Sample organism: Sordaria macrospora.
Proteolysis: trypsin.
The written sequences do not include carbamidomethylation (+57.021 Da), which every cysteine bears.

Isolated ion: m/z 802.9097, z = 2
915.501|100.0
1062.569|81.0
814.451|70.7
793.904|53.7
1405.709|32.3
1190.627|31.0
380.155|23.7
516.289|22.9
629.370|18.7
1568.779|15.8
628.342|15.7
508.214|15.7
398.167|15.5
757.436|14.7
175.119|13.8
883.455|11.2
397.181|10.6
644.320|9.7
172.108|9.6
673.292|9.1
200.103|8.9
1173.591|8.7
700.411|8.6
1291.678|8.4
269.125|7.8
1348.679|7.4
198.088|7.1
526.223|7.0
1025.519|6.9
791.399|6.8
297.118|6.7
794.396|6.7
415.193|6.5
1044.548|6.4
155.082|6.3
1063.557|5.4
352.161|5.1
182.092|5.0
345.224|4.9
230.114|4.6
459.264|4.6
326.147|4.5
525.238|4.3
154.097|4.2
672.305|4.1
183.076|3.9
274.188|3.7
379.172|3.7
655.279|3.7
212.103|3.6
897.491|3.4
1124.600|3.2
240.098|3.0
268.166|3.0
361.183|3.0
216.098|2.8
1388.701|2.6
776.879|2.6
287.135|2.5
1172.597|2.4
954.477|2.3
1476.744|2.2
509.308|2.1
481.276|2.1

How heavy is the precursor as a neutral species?
1603.805 Da [(m/z − 1.00728) × 2].

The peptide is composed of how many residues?
It contains 17 residues.

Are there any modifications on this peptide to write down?
No modifications to list.

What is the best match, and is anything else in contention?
{"QAGGTQFTGGALGNAVR": "confident"}

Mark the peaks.
172.108 a2; 175.119 y1; 182.092 b2-H2O; 183.076 b2-NH3; 198.088 internal-GGT-H2O; 200.103 b2; 212.103 internal-TQ-H2O; 216.098 internal-GGT; 230.114 internal-TQ; 240.098 b3-NH3; 269.125 internal-GTQ-H2O; 274.188 y2; 287.135 internal-GTQ; 297.118 b4-NH3; 345.224 y3; 397.181 b5-H2O; 398.167 b5-NH3; 415.193 b5; 459.264 y4; 516.289 y5; 525.238 b6-H2O; 526.223 b6-NH3; 629.370 y6; 672.305 b7-H2O; 673.292 b7-NH3; 700.411 y7; 757.436 y8; 793.904 p-H2O(2+); 794.396 p-NH3(2+); 814.451 y9; 897.491 y10-H2O; 915.501 y10; 1044.548 y11-H2O; 1062.569 y11; 1173.591 y12-NH3; 1190.627 y12; 1291.678 y13; 1348.679 y14; 1388.701 y15-NH3; 1405.709 y15; 1476.744 y16

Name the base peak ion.
The ion at m/z 915.501 is y10, corresponding to the last 10 residues (TGGALGNAVR), charge 1+.

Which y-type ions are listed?
y1, y2, y3, y4, y5, y6, y7, y8, y9, y10, y11, y12, y13, y14, y15 and y16.